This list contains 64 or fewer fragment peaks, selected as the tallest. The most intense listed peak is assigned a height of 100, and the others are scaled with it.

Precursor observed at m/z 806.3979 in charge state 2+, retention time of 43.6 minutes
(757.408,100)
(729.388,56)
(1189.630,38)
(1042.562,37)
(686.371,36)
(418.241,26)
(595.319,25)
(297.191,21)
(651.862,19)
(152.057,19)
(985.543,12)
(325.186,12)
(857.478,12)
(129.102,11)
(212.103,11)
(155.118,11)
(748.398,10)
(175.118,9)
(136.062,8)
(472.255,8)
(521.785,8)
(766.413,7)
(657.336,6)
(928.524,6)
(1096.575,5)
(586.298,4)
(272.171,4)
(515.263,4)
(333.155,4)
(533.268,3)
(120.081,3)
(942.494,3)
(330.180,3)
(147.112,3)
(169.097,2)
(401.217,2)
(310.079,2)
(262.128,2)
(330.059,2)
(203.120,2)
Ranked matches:
#1 AAS(+79.97)IFGGAKPVDTAAR (almost certain, 99%)
Mods: phosphorylation on S3 | Calculated mass: 1610.7818 Da | Mass error: -0.3 ppm | Backbone bonds with an ion: 10 of 15 | Protein match: Eukaryotic translation initiation factor 4B (EIF4B, P23588) | Protein positions: 357-372 | Taxon: Homo sapiens
Fragment ions:
(757.408,100) parent-H3PO4++
(729.388,56) y7
(1189.630,38) y12
(1042.562,37) y11
(686.371,36) y14-H3PO4++
(418.241,26) y4
(595.319,25) y12++
(297.191,21) int(AKP)
(651.862,19) y13++
(152.057,19) unassigned
(985.543,12) y10
(325.186,12) b4-H3PO4
(857.478,12) y8
(129.102,11) unassigned
(212.103,11) b3-H3PO4
(155.118,11) unassigned
(748.398,10) unassigned
(175.118,9) y1
(136.062,8) unassigned
(472.255,8) b5-H3PO4
(521.785,8) y11++
(766.413,7) unassigned
(657.336,6) b8-H3PO4
(928.524,6) y9
(1096.575,5) b12-H3PO4
(586.298,4) b7-H3PO4
(272.171,4) unassigned
(515.263,4) unassigned
(333.155,4) int(FGGA)
(533.268,3) y5
(120.081,3) immonium F
(942.494,3) unassigned
(330.180,3) unassigned
(147.112,3) unassigned
(169.097,2) unassigned
(401.217,2) y4-NH3
(310.079,2) b3
(262.128,2) unassigned
(330.059,2) unassigned
(203.120,2) unassigned

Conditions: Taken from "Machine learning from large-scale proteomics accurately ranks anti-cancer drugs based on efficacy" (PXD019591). The sample originates from Homo sapiens. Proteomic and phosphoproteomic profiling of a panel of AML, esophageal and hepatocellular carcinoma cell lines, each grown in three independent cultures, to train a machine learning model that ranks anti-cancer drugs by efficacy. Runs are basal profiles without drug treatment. Sample details: material: cancer cell line. For digestion, trypsin was used. Instrument: Q Exactive Plus.